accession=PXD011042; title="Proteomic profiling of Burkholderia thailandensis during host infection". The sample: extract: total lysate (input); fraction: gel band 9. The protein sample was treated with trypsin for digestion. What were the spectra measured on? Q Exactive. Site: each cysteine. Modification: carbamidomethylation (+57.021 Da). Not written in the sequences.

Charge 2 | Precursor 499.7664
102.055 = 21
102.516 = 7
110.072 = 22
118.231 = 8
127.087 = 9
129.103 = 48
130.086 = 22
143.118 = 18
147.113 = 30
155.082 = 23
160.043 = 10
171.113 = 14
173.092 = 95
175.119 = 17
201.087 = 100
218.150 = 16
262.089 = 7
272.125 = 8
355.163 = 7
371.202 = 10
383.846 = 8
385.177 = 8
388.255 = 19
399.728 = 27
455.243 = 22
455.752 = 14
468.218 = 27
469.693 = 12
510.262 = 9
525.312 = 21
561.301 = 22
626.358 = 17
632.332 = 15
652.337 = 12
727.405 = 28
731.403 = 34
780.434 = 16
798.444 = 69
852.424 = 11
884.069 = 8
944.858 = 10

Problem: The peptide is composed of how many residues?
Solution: It contains 10 residues.

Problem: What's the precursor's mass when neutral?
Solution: 997.518 Da, the result of (m/z minus 1.00728) times 2.

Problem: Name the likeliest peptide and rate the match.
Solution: AEATTHGIAK
Certainty: 0.99

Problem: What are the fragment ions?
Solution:
201.087	b2
173.092	a2
798.444	y8
129.103	y1-H2O
147.113	y1
727.405	y7
399.728	y8++
110.072	Imm-H
130.086	y1-NH3
455.243	y9-H2O++
525.312	y5
102.055	Imm-E
388.255	y4
143.118	int GI-CO
626.358	y6
218.150	y2
780.434	y8-H2O
171.113	int GI
852.424	b9
272.125	b3
355.163	b4-H2O

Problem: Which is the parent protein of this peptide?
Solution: Phosphoglycerate kinase (pgk, A0AAW9CXM7, Burkholderia thailandensis), residues 154 to 163.

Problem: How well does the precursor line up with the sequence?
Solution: The calculated value is m/z 499.7669, and the resulting error is -1.0 ppm.

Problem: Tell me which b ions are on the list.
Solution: b2, b3 and b9.

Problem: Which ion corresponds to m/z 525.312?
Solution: m/z 525.312 is assigned as y5, that is, the last 5 residues (HGIAK), charge 1+.